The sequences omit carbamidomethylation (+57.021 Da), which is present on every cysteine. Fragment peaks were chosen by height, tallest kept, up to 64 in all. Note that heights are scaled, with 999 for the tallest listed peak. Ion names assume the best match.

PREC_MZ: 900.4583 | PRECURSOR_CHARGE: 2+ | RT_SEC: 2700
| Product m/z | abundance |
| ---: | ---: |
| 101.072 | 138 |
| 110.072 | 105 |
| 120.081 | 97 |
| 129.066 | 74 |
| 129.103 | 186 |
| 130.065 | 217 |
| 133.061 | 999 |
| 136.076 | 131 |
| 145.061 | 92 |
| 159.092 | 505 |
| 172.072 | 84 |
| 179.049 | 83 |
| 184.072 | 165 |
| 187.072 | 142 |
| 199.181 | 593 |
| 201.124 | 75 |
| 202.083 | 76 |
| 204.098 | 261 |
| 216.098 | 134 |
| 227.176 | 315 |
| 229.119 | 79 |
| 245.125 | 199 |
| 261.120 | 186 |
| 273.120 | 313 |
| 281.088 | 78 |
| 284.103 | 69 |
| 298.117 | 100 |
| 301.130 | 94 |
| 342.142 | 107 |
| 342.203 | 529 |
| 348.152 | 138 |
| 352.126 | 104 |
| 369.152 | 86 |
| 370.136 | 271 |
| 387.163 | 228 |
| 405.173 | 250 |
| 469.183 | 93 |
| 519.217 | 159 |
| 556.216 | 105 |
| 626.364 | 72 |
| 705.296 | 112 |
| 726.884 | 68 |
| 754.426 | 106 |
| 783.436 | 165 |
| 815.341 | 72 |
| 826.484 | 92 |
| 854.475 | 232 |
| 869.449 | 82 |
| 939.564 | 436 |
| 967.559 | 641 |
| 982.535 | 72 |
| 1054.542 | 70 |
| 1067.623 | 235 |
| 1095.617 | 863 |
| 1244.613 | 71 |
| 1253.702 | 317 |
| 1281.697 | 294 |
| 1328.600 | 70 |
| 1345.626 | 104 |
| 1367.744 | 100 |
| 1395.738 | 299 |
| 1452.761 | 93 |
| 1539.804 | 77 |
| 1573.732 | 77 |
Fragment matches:
133.061  y1 +N
204.098  y2 +A
261.120  y3 +G
348.152  y4 +S
405.173  y5 +G
519.217  y6 +N
705.296  y7 +W
1345.626  y13
1573.732  y15 +DL
227.176  b2 +IL
342.203  b3 +D
783.436  b7
854.475  b8 +A
967.559  b9 +I
1095.617  b10 +Q
1281.697  b11 +W
1395.738  b12 +N
1452.761  b13 +G
726.884  b13++
1539.804  b14 +S
187.072  y2-NH3
387.163  y5-H2O
815.341  y8-H2O
1328.600  y13-NH3
199.181  a2
826.484  a8
939.564  a9
1067.623  a10
1253.702  a11
1367.744  a12
129.066  internal GA
145.061  internal GS
172.072  internal NG
184.072  internal GSG-H2O
201.124  internal LD-CO
202.083  internal GSG
216.098  internal SGA
229.119  internal LD
273.120  internal GSGA
301.130  internal WN
101.072  Imm-Q
159.092  Imm-W
Putative IDs:
#1 ILDLGDRAIQWNGSGAN | 99%
Elemental formula: C77H122N24O26; Theoretical neutral mass: 1798.8962 Da; Error: +3.2 ppm; Intensity explained: 80%; Bond coverage: 13 of 16; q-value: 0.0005; Observed mass: 1798.902 Da; Order taken from the database: G5-R7

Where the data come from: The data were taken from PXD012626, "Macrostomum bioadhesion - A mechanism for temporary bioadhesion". The biological source of the sample is Macrostomum lignano. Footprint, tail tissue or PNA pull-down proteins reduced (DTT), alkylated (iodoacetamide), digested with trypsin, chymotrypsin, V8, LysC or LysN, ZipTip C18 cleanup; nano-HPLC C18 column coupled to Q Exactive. The sample: strain: DV1; material: tail tissue; extract: deglycosylated. Peptides were produced with Lys-N as the protease. The spectra come from Q Exactive, and fragmentation was by HCD.